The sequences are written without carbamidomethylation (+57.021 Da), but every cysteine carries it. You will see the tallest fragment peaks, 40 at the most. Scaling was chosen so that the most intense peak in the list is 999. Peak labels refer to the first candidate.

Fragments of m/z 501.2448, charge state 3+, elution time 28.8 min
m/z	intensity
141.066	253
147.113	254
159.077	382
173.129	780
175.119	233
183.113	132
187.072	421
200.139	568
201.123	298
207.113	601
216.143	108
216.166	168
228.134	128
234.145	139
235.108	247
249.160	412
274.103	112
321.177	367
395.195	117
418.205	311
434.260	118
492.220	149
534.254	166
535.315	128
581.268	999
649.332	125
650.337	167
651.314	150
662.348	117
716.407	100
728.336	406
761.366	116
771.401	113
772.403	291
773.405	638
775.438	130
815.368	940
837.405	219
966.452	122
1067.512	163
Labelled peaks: nothing assigned
Candidates, best first: no peptide assigned

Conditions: Species sampled: Bos taurus. Sample conditions: material: testes parenchyma. The proteins had been digested by trypsin. The fragmentation method was HCD, and the measurements were made on Q Exactive.